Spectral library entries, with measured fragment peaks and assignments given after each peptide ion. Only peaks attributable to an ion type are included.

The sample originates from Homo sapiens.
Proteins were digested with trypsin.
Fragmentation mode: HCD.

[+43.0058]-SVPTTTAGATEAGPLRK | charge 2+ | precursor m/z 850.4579
129.102; 214 [y1-H2O]
130.086; 101 [y1-NH3]
147.113; 207 [y1]
212.103; 305 [b2-H2O]
226.119; 72 [int. AGP]
230.114; 76 [b2]
282.145; 521 [int. PTT-H2O]
299.171; 1000 [a3]
300.155; 128 [int. PTT]
327.166; 70 [b3]
401.203; 108 [int. PTTT]
472.239; 70 [int. PTTTA]
511.251; 93 [b5-H2O]
513.349; 76 [y4]
570.372; 176 [y5]
641.409; 301 [y6]
735.900; 85 [y15++]
770.453; 159 [y7]
871.507; 323 [y8]
942.545; 156 [y9]
999.558; 962 [y10]
1070.595; 612 [y11]
1171.642; 427 [y12]
1272.690; 253 [y13]
1373.740; 152 [y14]
1470.791; 251 [y15]
Confidence: 99%

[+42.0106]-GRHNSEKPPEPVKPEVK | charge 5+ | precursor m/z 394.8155
110.072; 48 [imm(H)]
129.103; 1000 [y1-H2O]
130.087; 112 [y1-NH3]
147.113; 190 [y1]
197.104; 113 [b3++]
236.642; 234 [y4++]
246.181; 239 [y2]
254.125; 39 [b4++]
256.140; 111 [b2]
316.827; 103 [b8+++]
324.156; 49 [int. PPE]
326.173; 59 [int. EPV]
362.164; 51 [b6++]
391.413; 146 [precursor-NH3^5]
391.612; 331 [precursor-NH3^5 iso1]
391.812; 127 [precursor-NH3^5 iso2]
392.196; 109 [b10+++]
393.200; 159 [b3]
398.751; 391 [y7++]
424.543; 261 [b11+++]
426.214; 45 [b7++]
454.266; 96 [y4-H2O]
466.222; 39 [b8-NH3++]
472.280; 386 [y4]
474.738; 53 [b8++]
488.602; 59 [y13+++]
507.247; 35 [b4]
511.800; 43 [y9++]
551.317; 52 [y10-H2O++]
560.327; 100 [y10++]
587.786; 151 [b10++]
600.372; 152 [y5]
650.387; 39 [int. PVKPEV]
699.445; 42 [y6]
723.322; 58 [b6]
796.494; 90 [y7]
851.419; 35 [b7]
Confidence: 99%

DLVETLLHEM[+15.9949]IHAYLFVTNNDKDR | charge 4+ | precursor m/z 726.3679
110.072; 25 [imm(H)]
120.081; 34 [imm(F)]
175.119; 122 [y1]
201.124; 1000 [a2]
209.624; 24 [y3++]
229.119; 804 [b2]
251.150; 29 [int. LH]
290.146; 26 [y2]
312.156; 23 [int. VET-H2O]
328.187; 193 [b3]
330.166; 30 [int. VET]
418.242; 90 [y3]
431.706; 68 [y7++]
457.227; 46 [b4]
481.241; 28 [y8++]
531.600; 24 [y13+++]
533.270; 43 [y4]
540.268; 35 [b5-H2O]
554.774; 31 [y9++]
558.278; 27 [b5]
611.313; 29 [y10++]
647.312; 59 [y5]
653.351; 68 [b6-H2O]
669.339; 101 [y22++++]
669.590; 117 [y22++++ iso1]
669.841; 154 [y22++++ iso2]
671.360; 33 [b6]
692.846; 44 [y11++]
693.348; 53 [y11++ iso1]
707.008; 116 [y17+++]
710.368; 33 [precursor-CH4SO++++]
710.619; 44 [precursor-CH4SO++++ iso1]
710.869; 56 [precursor-CH4SO++++ iso2]
721.865; 32 [precursor-H2O++++]
722.116; 42 [precursor-NH3++++]
722.365; 73 [precursor-NH3++++ iso1]
722.614; 49 [precursor-NH3++++ iso2]
724.369; 40 [b12++]
744.322; 26 [y6-NH3]
744.701; 100 [y18+++]
759.885; 26 [b13++]
761.354; 81 [y6]
782.398; 58 [y19+++]
796.893; 44 [y13++]
816.080; 156 [y20+++]
841.418; 38 [b14++]
845.380; 46 [y7-NH3]
859.094; 303 [y21+++]
862.402; 167 [y7]
892.118; 312 [y22+++]
897.958; 51 [b15++]
926.957; 20 [y15++]
959.484; 21 [y16-CH4SO++]
961.471; 72 [y8]
971.495; 57 [b16++]
991.480; 52 [y16++]
1028.009; 23 [y17-CH4SO++]
1060.009; 46 [y17++]
1108.543; 84 [y9]
1221.627; 31 [y10]
1384.694; 19 [y11]
Confidence: 99%